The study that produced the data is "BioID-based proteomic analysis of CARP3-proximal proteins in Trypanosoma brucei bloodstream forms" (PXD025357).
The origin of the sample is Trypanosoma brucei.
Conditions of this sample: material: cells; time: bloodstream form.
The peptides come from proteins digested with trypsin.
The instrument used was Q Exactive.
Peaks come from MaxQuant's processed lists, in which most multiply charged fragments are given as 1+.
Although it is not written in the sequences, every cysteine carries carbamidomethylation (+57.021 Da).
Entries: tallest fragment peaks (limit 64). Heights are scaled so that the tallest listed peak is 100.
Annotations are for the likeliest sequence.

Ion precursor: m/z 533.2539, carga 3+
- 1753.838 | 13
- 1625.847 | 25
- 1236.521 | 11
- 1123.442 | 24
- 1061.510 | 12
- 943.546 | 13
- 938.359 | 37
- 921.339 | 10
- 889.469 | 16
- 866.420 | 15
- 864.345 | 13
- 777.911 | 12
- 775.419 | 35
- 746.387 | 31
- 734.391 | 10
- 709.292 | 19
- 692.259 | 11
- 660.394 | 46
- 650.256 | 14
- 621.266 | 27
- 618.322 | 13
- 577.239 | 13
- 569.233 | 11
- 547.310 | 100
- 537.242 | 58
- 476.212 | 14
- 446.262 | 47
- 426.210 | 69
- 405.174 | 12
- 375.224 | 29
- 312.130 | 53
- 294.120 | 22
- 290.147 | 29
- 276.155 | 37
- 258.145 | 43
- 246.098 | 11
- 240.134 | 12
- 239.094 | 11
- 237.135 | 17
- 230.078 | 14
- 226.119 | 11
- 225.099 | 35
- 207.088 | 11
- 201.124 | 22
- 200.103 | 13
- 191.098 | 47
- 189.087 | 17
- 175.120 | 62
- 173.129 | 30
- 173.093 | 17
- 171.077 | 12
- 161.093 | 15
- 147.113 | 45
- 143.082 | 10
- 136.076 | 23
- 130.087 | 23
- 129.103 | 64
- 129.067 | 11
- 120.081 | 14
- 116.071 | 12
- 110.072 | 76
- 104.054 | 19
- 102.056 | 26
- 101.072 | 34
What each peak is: y1 +K at 147.113, y2 +E at 276.155, y3 +V at 375.224, y4 +A at 446.262, y5 +T at 547.310, y6 +L at 660.394, y7 +D at 775.419, y8 +N at 889.469, y10 +GD at 1061.510, b2 +HS at 225.099, b3 +S at 312.130, b5 +PQ at 537.242, b7 +GD at 709.292, b9 +ND at 938.359, y1-H2O at 129.103, y1-NH3 at 130.087, y2-H2O at 258.145, b2-H2O at 207.088, b3-H2O at 294.120, b6-NH3 at 577.239, b7-NH3 at 692.259, b9-NH3 at 921.339, internal TA at 173.093, internal PQ at 226.119, internal DN at 230.078, immonium Q at 101.072, immonium E at 102.056, immonium H at 110.072
Rank 1: HSSPQGDNDLTAVEK - confident, 99%
PTMs: none; Chemical formula: C65H104N20O27; Error: +1.2 ppm; Matched intensity: 57%; Bond coverage: 11 of 14; Neutral mass: 1596.740 Da